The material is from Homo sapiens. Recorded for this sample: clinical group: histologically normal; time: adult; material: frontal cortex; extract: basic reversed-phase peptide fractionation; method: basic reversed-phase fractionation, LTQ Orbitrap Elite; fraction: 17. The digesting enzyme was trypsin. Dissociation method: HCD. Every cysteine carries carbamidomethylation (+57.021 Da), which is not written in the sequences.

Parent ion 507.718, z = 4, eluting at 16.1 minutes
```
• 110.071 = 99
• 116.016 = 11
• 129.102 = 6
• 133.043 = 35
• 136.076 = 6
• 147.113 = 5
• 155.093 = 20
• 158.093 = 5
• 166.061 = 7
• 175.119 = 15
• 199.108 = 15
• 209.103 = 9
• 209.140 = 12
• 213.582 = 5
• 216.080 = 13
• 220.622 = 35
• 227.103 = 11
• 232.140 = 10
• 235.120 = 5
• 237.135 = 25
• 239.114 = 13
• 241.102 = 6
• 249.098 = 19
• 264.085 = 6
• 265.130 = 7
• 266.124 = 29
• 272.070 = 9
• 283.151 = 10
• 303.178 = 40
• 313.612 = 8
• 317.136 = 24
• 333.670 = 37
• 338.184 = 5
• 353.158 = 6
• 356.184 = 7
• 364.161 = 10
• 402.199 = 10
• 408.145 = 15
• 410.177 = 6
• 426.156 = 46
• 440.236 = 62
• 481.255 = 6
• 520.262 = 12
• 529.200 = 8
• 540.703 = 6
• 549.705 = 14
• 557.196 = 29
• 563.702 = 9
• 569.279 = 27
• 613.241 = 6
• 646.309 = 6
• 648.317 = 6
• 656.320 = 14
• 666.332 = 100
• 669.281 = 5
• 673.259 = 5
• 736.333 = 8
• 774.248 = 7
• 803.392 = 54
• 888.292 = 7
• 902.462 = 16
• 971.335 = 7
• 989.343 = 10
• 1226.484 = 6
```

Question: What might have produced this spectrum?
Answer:
#1 HQCMCGNTHVHPEHAGR (confidence 99%)

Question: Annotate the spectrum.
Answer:
imm(H): 110.071
imm(C(cam)): 133.043
y1-NH3: 158.093
y1: 175.119
int(PE-CO): 199.108
int(HA): 209.103
int(HV-CO): 209.140
b3++: 213.582
y4++: 220.622
int(PE): 227.103
y2: 232.140
int(HP): 235.120
int(HV): 237.135
int(TH): 239.114
b2-NH3: 249.098
b2: 266.124
y3: 303.178
y6++: 333.670
int(THV): 338.184
int(NTH): 353.158
int(HPE): 364.161
y7++: 402.199
b3-H2O: 408.145
int(GNTH): 410.177
b3: 426.156
y4: 440.236
y9++: 520.262
a4: 529.200
b4: 557.196
b9++: 563.702
y5: 569.279
b10++: 613.241
y6-H2O: 648.317
y12++: 656.320
y6: 666.332
b11-NH3++: 673.259
y13++: 736.333
b6: 774.248
y7: 803.392
b7: 888.292
y8: 902.462
b8-H2O: 971.335
b8: 989.343

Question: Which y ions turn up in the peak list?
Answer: y1, y2, y3, y4, y5, y6, y7, y8, y9, y12 and y13.